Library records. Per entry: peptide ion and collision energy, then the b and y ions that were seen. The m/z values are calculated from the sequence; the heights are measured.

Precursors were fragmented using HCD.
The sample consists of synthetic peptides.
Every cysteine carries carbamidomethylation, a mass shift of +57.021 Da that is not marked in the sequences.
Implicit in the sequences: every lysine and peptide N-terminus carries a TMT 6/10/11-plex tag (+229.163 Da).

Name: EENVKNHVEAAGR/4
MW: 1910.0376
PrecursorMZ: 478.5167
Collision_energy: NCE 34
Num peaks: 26
175.119 80 y1
232.140 20 y2
301.666 30 y6²⁺
303.178 70 y3
359.213 30 b1
370.196 100 y7²⁺
374.215 350 y4
427.217 20 y8²⁺
437.247 509 b7³⁺
470.270 170 b8³⁺
475.270 30 y11³⁺
488.255 60 b2
503.257 999 y5
513.284 110 b9³⁺
518.285 10 y12³⁺
529.816 350 b5²⁺
536.963 30 b10³⁺
560.642 10 b11³⁺
579.649 50 b12³⁺
586.837 969 b6²⁺
602.326 350 y6
605.846 30 y9²⁺
655.367 240 b7²⁺
701.367 20 b4
739.385 20 y7
853.427 10 y8

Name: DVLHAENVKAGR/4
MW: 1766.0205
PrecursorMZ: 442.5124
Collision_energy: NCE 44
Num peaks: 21
175.119 180 y1
232.140 40 y2
303.178 70 y3
330.721 20 y4²⁺
345.197 999 b1
347.708 130 b4²⁺
380.256 40 y5²⁺
383.226 30 b5²⁺
404.233 40 y9³⁺
437.277 90 y6²⁺
444.266 829 b2
447.748 20 b6²⁺
501.798 90 y7²⁺
504.769 10 b7²⁺
537.317 240 y8²⁺
557.350 699 b3
605.846 20 y9²⁺
660.435 10 y4
694.409 10 b4
873.547 10 y6
1073.626 10 y8

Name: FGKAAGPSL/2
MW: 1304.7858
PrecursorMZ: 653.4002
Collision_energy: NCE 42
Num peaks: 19
132.102 20 y1
219.134 110 y2
316.187 310 y3
373.208 110 y4
377.239 430 b1
431.781 629 b4²⁺
434.260 220 b2
444.245 20 y5
467.300 989 b5²⁺
495.810 999 b6²⁺
515.282 20 y6
544.337 100 b7²⁺
587.853 280 b8²⁺
791.518 190 b3
862.555 160 b4
872.540 70 y7
929.562 250 y8
933.592 120 b5
990.614 140 b6

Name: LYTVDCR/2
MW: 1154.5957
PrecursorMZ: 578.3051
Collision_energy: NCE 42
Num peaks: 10
175.119 120 y1
335.150 999 y2
343.254 190 b1
450.177 20 y3
506.318 130 b2
607.365 140 b3
650.293 20 y5
706.434 30 b4
813.356 40 y6
821.461 120 b5

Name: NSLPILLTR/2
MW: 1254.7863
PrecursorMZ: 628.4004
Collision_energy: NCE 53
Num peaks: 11
175.119 549 y1
276.167 80 y2
344.213 460 b1
389.251 60 y3
431.245 999 b2
502.335 40 y4
544.329 919 b3
615.419 20 y5
641.382 140 b4
712.472 70 y6
754.466 110 b5

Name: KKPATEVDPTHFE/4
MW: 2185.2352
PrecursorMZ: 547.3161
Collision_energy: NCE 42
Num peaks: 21
148.060 70 y1
294.218 30 b1²⁺
295.129 130 y2
315.567 50 b2³⁺
371.597 40 b4³⁺
405.279 60 b5³⁺
432.188 80 y3
448.294 360 b6³⁺
472.847 70 b2²⁺
481.316 100 b7³⁺
519.659 999 b8³⁺
533.235 10 y4
552.010 30 b9³⁺
556.892 50 b4²⁺
587.428 40 b1
607.415 70 b5²⁺
630.288 20 y5
671.937 270 b6²⁺
721.471 60 b7²⁺
778.984 460 b8²⁺
827.511 10 b9²⁺

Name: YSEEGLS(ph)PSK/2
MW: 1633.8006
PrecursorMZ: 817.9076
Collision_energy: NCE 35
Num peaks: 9
376.276 440 y1
393.234 390 b1
463.308 70 y2
480.266 180 b2
560.361 999 y3
609.308 370 b3
738.351 350 b4
795.372 330 b5
908.456 210 b6

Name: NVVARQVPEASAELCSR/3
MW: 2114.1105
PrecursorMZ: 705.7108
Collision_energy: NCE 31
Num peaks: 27
175.119 235 y1
344.213 118 b1
385.248 411 b5²⁺
443.282 118 b2
449.277 235 b6²⁺
498.811 411 b7²⁺
535.266 294 y4
542.350 176 b3
560.259 294 y10²⁺
611.859 470 b9²⁺
613.387 118 b4
647.377 118 b10²⁺
664.308 59 y5
690.893 176 b11²⁺
726.412 176 b12²⁺
790.933 940 b13²⁺
822.377 176 y7
836.925 176 y15²⁺
847.475 353 b14²⁺
886.460 294 y16²⁺
893.415 411 y8
927.491 176 b15²⁺
971.007 176 b16²⁺
1022.457 118 y9
1119.510 999 y10
1218.578 176 y11
1346.637 118 y12

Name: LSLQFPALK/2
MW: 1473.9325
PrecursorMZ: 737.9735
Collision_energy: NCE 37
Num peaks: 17
329.228 10 y4²⁺
343.254 340 b1
376.276 420 y1
430.286 380 b2
489.360 180 y2
543.370 250 b3
560.397 120 y3
657.450 999 y4
671.429 669 b4
804.518 310 y5
818.497 370 b5
915.550 80 b6
932.577 100 y6
986.587 80 b7
1045.661 60 y7
1099.671 60 b8
1132.693 140 y8

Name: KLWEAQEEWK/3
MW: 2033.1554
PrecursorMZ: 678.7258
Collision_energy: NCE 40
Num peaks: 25
294.218 400 b1²⁺
350.760 370 b2²⁺
376.276 959 y1
443.799 400 b3²⁺
508.321 999 b4²⁺
543.839 310 b5²⁺
562.355 709 y2
587.428 350 b1
607.869 450 b6²⁺
672.390 360 b7²⁺
691.398 430 y3
700.512 210 b2
736.911 200 b8²⁺
820.440 380 y4
886.591 160 b3
948.499 160 y5
1015.634 280 b4
1019.536 230 y6
1086.671 160 b5
1148.578 110 y7
1214.730 90 b6
1334.658 70 y8
1343.772 50 b7
1447.742 50 y9
1472.815 50 b8

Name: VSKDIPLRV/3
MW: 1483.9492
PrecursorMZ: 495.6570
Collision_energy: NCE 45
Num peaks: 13
118.086 20 y1
274.187 30 y2
329.239 80 b1
387.271 70 y3
416.271 20 b2
444.781 999 b4²⁺
484.324 100 y4
501.323 310 b5²⁺
549.850 50 b6²⁺
578.866 50 y8²⁺
597.408 250 y5
606.392 60 b7²⁺
712.435 10 y6

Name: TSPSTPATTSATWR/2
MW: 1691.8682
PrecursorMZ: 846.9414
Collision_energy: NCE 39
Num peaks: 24
175.119 709 y1
331.218 999 b1
361.198 170 y2
418.250 959 b2
462.246 120 y3
533.283 120 y4
602.335 270 b4
620.315 150 y5
638.320 20 y12²⁺
703.382 719 b5
721.363 110 y6
822.410 100 y7
871.472 180 b7
893.448 70 y8
972.520 110 b8
990.500 579 y9
1073.568 70 b9
1091.548 70 y10
1160.600 50 b10
1178.580 70 y11
1231.637 150 b11
1275.633 420 y12
1332.684 40 b12
1362.665 190 y13

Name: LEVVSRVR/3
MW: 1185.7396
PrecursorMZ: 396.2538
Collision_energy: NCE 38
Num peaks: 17
175.119 360 y1
259.164 30 y4²⁺
274.187 100 y2
308.698 30 y5²⁺
343.254 320 b1
358.232 230 y6²⁺
422.754 170 y7²⁺
430.288 20 y3
457.287 170 b6²⁺
472.297 999 b2
517.320 120 y4
571.365 330 b3
616.389 60 y5
670.434 40 b4
715.457 40 y6
757.466 20 b5
844.500 40 y7